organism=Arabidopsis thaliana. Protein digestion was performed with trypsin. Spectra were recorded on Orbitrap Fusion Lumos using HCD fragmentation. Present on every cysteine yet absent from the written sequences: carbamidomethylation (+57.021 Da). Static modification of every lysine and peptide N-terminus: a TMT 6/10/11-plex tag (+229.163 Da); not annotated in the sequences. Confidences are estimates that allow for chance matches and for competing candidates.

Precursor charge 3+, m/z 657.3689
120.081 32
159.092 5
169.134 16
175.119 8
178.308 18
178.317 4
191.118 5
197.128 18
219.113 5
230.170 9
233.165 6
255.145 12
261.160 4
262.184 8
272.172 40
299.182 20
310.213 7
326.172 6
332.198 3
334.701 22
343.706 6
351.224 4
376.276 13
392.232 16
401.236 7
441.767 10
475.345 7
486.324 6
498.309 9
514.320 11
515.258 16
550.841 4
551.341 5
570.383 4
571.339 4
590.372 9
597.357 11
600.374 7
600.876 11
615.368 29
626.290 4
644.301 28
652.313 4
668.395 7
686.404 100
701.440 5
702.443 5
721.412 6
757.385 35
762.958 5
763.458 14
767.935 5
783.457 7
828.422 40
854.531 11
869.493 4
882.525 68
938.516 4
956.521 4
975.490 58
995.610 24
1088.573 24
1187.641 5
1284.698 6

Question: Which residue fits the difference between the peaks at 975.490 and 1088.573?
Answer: The two peaks differ by 113.083; this matches leucine or isoleucine (L/I), residue mass 113.084.

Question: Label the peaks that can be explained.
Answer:
mz,ion
120.081,imm(F)
169.134,PV-CO internal
175.119,y1+
191.118,FA-CO internal
197.128,PV internal
219.113,FA internal
230.170,intact tag
233.165,IF-CO internal
255.145,y2-NH3+
261.160,IF internal
272.172,y2+
310.213,PVI internal
332.198,IFA internal
401.236,b2+
486.324,a3+
514.320,b3+
515.258,y4+
597.357,b4-H2O+
615.368,b4+
626.290,y5-H2O+
644.301,y5+
668.395,b5-H2O+
686.404,b5+
757.385,y6+
783.457,b6+
828.422,y7+
854.531,a7+
882.525,b7+
975.490,y8+
995.610,b8+
1088.573,y9+
1187.641,y10+
1284.698,y11+

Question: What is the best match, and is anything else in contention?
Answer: GNITAPVIFALENEPR
Assignment confidence: secure
Runners-up: -

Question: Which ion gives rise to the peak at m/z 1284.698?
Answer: m/z 1284.698: y11+, the last 11 residues (PVIFALENEPR), charge 1+.

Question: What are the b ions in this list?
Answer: b2, b3, b4, b5, b6, b7 and b8.

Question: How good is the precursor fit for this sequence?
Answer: Calculated m/z 657.3685 implies an error of +0.7 ppm.